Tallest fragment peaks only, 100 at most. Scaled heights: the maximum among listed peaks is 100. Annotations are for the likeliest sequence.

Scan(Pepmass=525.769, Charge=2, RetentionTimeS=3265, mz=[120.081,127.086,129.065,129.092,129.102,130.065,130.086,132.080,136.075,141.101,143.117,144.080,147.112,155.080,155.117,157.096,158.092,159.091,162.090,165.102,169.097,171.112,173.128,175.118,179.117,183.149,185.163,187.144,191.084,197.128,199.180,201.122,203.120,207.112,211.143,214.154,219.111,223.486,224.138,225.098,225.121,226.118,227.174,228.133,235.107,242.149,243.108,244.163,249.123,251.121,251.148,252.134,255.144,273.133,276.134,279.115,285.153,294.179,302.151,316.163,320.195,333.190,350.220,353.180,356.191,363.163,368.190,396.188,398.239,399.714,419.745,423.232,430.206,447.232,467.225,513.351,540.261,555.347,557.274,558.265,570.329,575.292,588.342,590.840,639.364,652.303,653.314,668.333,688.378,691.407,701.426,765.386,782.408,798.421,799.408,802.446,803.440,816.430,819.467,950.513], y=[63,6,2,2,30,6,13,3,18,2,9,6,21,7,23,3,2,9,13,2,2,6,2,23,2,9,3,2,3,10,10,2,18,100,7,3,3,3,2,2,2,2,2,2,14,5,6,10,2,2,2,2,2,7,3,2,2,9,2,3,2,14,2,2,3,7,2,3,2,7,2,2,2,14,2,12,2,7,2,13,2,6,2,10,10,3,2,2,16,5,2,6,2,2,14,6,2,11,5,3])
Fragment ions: {"147.112": "y(1)", "333.190": "y(2)", "447.232": "y(3)", "575.292": "y(4)", "688.378": "y(5)", "816.430": "y(6)", "235.107": "b(2)", "363.163": "b(3)", "129.102": "y(1)-H2O", "130.086": "y(1)-NH3", "316.163": "y(2)-NH3", "430.206": "y(3)-NH3", "558.265": "y(4)-NH3", "799.408": "y(6)-NH3", "207.112": "a(2)", "214.154": "QL-CO internal", "242.149": "QL internal", "243.108": "QN internal", "276.134": "FQ internal", "356.191": "LQN internal", "120.081": "F immonium", "159.091": "W immonium"}
Peptide call: SFQLQNWK, 0.99
PTMs: none
Formula: C49H71N13O13
Calculated monoisotopic mass: 1049.5294 Da
Backbone bonds with an ion: 6 of 7
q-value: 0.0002
Neutral mass: 1049.523 Da
Order not shown by the fragments: S1-F2

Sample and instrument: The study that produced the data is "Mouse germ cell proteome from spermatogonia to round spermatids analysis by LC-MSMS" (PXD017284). Sample: Mus musculus. Sample details: material: male germ cells; fraction: fraction 5. The proteins were cleaved with trypsin. Instrument and fragmentation method: Q Exactive HF, HCD.